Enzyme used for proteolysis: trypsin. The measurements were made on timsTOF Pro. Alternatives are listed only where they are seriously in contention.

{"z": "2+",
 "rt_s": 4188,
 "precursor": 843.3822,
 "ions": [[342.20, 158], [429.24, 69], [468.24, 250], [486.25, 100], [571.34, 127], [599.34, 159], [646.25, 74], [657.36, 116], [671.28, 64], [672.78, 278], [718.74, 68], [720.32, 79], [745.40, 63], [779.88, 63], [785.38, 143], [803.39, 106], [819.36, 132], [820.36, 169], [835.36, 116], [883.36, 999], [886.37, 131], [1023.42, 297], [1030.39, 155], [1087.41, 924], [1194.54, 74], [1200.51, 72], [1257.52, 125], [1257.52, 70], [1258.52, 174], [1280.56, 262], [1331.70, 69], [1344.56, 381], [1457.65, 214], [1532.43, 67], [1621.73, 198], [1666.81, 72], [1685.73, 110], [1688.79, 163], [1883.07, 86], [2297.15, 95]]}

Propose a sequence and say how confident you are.
DILSGIGM[Oxidation]PDM[Oxidation]FSDR
Conf.: very strong
Alternative assignments: none

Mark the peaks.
{"883.36": "y7", "1087.41": "y9", "1344.56": "y12", "1023.42": "y9-CH4SO", "672.78": "y12²⁺", "1280.56": "y12-CH4SO", "468.24": "b5-H2O", "1457.65": "y13", "599.34": "b6", "342.20": "b3", "1030.39": "y8", "785.38": "b8-H2O", "819.36": "y7-CH4SO", "571.34": "a6", "803.39": "b8", "486.25": "b5", "720.32": "y13-H2O²⁺", "1200.51": "y10", "1257.52": "y11", "429.24": "b4", "671.28": "y5"}